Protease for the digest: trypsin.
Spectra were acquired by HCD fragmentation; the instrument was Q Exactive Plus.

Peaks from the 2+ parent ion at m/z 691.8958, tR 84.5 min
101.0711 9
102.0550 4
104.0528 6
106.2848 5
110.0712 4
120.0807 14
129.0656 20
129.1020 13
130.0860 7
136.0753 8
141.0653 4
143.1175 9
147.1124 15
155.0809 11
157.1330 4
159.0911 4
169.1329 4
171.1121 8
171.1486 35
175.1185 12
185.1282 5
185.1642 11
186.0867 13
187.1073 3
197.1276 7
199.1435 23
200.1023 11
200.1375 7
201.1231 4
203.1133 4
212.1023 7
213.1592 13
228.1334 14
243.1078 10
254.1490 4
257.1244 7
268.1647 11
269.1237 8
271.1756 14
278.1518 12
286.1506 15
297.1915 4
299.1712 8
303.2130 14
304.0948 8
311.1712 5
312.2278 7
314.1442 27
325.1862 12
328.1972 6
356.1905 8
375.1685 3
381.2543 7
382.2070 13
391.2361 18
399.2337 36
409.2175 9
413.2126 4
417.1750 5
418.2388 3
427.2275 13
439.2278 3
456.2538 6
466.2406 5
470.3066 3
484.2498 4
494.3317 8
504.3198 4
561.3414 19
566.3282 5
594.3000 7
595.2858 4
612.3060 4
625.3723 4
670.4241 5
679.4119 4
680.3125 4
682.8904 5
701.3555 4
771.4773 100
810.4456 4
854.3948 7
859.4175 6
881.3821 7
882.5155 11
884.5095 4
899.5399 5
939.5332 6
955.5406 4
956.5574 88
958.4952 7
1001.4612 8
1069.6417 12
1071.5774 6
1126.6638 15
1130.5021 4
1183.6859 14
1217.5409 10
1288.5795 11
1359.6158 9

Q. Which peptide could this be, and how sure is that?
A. GAAGGIGQPLGLLMK 99%

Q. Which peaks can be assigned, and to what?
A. a2 101.07, Imm-M 104.05, b2 129.07, y1-H2O 129.10, y1-NH3 130.09, internal-GI-CO 143.12, y1 147.11, internal-GI 171.11, internal-GQ 186.09, b3 200.10, internal-GGI 228.13, b4 257.12, internal-PLG 268.16, y2 278.15, a5 286.15, internal-IGQ 299.17, b5 314.14, internal-GIGQ 356.19, y3 391.24, a6 399.23, b6-H2O 409.22, b6 427.23, a7 456.25, b7-H2O 466.24, b7 484.25, internal-PLGLL 494.33, y4 504.32, y5 561.34, b8-H2O 594.30, b8-NH3 595.29, b8 612.31, internal-PLGLLM 625.37, parent-H2O^2 682.89, y7 771.48, y8-NH3 882.52, y8 899.54, y9-NH3 939.53, y9 956.56, y10 1069.64, y11 1126.66, y12 1183.69

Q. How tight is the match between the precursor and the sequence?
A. Theoretical m/z 691.8949; mass error +1.4 ppm.

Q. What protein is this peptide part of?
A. Malate dehydrogenase (AXG93_4905s1040, A0A176VHL4), residues 41 to 55.